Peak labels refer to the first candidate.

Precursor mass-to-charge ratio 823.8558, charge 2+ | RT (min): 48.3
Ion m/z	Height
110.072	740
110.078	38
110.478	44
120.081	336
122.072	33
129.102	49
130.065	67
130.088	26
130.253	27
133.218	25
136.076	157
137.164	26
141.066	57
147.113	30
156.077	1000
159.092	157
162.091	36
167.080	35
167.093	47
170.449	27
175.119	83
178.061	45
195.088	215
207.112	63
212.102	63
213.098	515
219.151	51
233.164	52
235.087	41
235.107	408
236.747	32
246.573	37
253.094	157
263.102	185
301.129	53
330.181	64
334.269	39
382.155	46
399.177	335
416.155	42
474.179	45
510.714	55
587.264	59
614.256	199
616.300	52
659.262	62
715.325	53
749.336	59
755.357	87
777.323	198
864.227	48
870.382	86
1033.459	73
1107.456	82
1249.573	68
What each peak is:
y_1 +H	156.077
y_2 +G	213.098
y_3 +W	399.177
y_6 +GWI	755.357
y_7 +N[Deamidated]	870.382
y_8 +Y	1033.459
b_2 +DF	263.102
b_5 +VDH	614.256
b_6 +Y	777.323
y_2-H2O	195.088
a_2	235.107
int(DH)	253.094
int(HY)	301.129
int(DHY)	416.155
imm(H)	110.072
imm(F)	120.081
imm(Y)	136.076
imm(W)	159.092
Match: DFVDHYN[Deamidated]GWIWGH - 99%
Chemical formula: C79H95N19O21
Mass error: +1.2 ppm
Explained intensity: 74%
Source protein: Lactosylceramide 4-alpha-galactosyltransferase (A4GALT, Q9NPC4)
Order not fixed by the main ion series: D1-F2, V3-H5, G8-I10

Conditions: Sample from Homo sapiens. Fragment ions were generated by HCD.